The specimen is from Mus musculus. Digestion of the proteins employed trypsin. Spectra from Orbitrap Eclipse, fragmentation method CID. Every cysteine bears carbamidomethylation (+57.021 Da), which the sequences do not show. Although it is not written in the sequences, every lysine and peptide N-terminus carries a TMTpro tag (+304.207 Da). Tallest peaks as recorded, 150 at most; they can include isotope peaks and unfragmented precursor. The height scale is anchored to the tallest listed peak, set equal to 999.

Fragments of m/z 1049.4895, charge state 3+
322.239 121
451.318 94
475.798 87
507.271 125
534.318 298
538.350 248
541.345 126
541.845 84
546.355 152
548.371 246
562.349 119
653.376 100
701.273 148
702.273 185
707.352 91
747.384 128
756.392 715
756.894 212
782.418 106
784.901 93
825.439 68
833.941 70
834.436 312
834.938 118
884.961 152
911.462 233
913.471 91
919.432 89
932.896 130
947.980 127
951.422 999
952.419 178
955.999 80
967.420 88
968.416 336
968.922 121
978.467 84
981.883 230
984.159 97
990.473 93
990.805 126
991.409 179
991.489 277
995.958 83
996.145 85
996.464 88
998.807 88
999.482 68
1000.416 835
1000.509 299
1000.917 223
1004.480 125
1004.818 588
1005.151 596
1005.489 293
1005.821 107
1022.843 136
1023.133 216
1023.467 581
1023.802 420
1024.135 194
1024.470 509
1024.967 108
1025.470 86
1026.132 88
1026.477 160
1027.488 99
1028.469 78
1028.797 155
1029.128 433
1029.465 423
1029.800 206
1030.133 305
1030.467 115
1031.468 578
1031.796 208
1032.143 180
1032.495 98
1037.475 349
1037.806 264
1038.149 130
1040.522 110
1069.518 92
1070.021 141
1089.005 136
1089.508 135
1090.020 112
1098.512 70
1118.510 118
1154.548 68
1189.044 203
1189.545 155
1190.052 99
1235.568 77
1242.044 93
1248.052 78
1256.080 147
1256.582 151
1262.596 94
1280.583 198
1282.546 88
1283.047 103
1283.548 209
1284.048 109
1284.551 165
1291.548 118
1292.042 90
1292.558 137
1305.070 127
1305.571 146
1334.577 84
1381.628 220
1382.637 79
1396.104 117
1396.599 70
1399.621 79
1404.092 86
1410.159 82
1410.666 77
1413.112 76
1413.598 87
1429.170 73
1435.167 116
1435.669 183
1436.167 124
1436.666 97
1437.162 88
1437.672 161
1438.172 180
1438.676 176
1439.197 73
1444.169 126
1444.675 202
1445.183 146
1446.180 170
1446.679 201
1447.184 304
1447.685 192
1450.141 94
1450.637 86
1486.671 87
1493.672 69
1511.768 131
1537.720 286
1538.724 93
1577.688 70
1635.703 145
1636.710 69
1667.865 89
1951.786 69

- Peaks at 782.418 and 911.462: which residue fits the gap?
  Gap: 129.044 | Match: glutamate (E) | Residue mass: 129.043

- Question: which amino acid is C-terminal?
  K (lysine).

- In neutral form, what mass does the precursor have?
  The value is 3145.447 Da, the product of (m/z − 1.00728) and 3.

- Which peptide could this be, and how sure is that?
  QKSDAEEDGVTGS[+79.9663]QDEEDSK
Confidence in the match: 90%

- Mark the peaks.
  [(451.32, "y1"), (538.35, "y2"), (653.38, "y3"), (782.42, "y4"), (911.46, "y5"), (1154.55, "y7"), (1635.70, "y12"), (534.32, "b4^2+"), (1511.77, "b8"), (756.39, "b8^2+"), (784.90, "b9^2+"), (1667.87, "b10"), (834.44, "b10^2+"), (884.96, "b11^2+"), (913.47, "b12^2+"), (1118.51, "b15^2+"), (1305.07, "b18^2+"), (1280.58, "y9-98"), (1381.63, "y10-98"), (1537.72, "y12-98"), (747.38, "b8-18^2+"), (825.44, "b10-18^2+"), (947.98, "b13-98^2+"), (1069.52, "b15-98^2+"), (1256.08, "b18-98^2+"), (756.89, "b8^2+ iso1"), (834.94, "b10^2+ iso1"), (1070.02, "b15-98^2+ iso1"), (1256.58, "b18-98^2+ iso1"), (1305.57, "b18^2+ iso1"), (1382.64, "y10-98 iso1"), (1538.72, "y12-98 iso1"), (1636.71, "y12 iso1")]

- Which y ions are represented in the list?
  y1, y2, y3, y4, y5, y7 and y12.